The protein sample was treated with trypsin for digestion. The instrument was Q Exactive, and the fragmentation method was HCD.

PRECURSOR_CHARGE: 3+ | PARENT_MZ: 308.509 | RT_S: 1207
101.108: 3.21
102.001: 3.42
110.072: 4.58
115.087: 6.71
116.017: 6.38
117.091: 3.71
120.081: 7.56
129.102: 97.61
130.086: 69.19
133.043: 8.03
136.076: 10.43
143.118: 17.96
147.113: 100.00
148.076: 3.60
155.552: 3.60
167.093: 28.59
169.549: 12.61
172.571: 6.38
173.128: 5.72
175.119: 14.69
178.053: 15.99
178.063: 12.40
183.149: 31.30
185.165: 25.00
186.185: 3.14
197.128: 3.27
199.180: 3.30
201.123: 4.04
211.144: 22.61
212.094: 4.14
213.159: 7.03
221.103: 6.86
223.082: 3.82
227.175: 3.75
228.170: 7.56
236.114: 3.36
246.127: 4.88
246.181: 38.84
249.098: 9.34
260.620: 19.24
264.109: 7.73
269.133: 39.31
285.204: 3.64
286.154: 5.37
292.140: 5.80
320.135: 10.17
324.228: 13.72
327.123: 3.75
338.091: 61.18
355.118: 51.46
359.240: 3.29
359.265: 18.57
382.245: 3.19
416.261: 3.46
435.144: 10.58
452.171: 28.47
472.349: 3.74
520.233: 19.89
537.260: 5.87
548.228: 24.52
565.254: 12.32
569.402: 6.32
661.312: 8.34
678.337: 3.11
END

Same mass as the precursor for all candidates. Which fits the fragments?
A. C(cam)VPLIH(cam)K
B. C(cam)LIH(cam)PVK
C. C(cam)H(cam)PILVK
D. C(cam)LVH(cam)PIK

Answer: C

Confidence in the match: probable
Peak assignments: 101.11 is imm. K; 110.07 is imm. H; 129.10 is y1-H2O; 130.09 is y1-NH3; 133.04 is a1; 147.11 is y1; 178.06 is b2^2+; 228.17 is y2-H2O; 246.18 is y2; 285.20 is y5^2+; 324.23 is int PIL; 327.12 is a2; 355.12 is b2; 359.27 is y3; 382.25 is y6^2+; 452.17 is b3; 472.35 is y4; 537.26 is a4; 565.25 is b4; 569.40 is y5; 678.34 is b5